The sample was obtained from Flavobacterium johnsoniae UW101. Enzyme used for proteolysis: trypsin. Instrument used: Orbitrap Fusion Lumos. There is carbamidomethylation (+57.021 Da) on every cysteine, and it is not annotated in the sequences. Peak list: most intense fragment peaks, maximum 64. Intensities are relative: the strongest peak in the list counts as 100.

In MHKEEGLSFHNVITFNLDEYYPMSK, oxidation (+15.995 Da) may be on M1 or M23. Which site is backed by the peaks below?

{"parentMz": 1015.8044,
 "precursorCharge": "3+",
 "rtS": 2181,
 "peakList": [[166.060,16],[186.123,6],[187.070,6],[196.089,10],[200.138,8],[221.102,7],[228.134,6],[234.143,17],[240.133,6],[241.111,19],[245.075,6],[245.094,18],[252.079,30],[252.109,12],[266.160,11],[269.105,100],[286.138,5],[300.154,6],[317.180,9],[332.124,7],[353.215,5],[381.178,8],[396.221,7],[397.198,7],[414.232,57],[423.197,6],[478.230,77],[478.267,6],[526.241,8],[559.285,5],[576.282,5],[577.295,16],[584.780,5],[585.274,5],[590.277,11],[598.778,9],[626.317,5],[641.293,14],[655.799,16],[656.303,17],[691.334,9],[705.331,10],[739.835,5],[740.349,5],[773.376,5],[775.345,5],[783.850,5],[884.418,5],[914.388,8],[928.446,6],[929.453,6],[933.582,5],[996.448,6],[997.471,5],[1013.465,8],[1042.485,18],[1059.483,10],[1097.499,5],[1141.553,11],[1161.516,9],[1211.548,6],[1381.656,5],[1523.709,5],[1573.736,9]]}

Ion(s) b2 at 269.105, y4 at 478.230 and b11^2+ at 655.799: match for M23, no match for M1. Site: M23. Peptide: MHKEEGLSFHNVITFNLDEYYPM(+15.99)SK.

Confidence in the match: secure
Fragment matches: 187.070 [internal EG], 200.138 [internal NL-CO], 228.134 [internal NL], 234.143 [y2], 241.111 [a2], 245.075 [internal DE], 245.094 [internal PM(+15.99)], 252.109 [internal HN], 266.160 [internal HK], 269.105 [b2], 300.154 [internal EGL], 317.180 [y3-CH4SO], 332.124 [internal PM(+15.99)S], 381.178 [y3], 397.198 [b3], 414.232 [y4-CH4SO], 478.230 [y4], 526.241 [b4], 577.295 [y5-CH4SO], 598.778 [b10^2+], 641.293 [y5], 655.799 [b11^2+], 656.303 [b11^2+ isotope], 705.331 [b12^2+], 1059.483 [b9], 1161.516 [y9], 1211.548 [y10-CH4SO]